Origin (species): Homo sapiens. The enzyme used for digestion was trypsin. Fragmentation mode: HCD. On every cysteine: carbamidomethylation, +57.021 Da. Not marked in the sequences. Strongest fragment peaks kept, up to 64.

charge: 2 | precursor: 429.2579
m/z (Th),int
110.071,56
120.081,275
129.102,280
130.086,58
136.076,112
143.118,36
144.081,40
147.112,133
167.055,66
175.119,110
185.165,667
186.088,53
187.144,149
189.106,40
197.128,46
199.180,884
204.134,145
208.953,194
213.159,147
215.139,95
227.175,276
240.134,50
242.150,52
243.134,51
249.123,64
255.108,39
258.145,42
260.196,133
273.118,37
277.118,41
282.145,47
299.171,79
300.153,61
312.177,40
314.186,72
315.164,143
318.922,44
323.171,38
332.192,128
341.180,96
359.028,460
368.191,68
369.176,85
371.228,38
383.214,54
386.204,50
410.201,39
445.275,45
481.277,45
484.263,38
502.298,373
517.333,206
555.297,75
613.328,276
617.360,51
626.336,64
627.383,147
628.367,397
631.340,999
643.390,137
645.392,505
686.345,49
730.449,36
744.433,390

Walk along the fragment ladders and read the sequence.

The precursor appears at m/z 429.2579 with charge 2+; its neutral mass is 856.501 Da.

The y-ion series, read from the C-terminus, with a start of 19.018 (water plus a proton):
y1 147.112: +128.094 = K
y2 204.134: +57.022 = G
y3 332.192: +128.058 = Q
y4 445.275: +113.083 = L/I
y5 502.298: +57.023 = G
y6 631.340: +129.042 = E
From the last y ion to the intact peptide (MH+): 226.17 = possibly L/I + L/I

These steps get as far as [gap 226.17]EGLQGK, leaving the gaps open. Any L could be I.

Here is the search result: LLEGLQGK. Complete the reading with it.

LL weighs 226.168, for the gap of 226.17.
Calculated mass 856.502 Da; observed 856.501 Da.

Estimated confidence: 0.99
Peak annotations: 147.112 (y1) | 204.134 (y2) | 332.192 (y3) | 445.275 (y4) | 502.298 (y5) | 631.340 (y6) | 227.175 (b2) | 129.102 (y1-18) | 130.086 (y1-17) | 315.164 (y3-17) | 613.328 (y6-18) | 199.180 (a2) | 282.145 (internal-LEG-18) | 299.171 (internal-GLQ) | 300.153 (internal-LEG)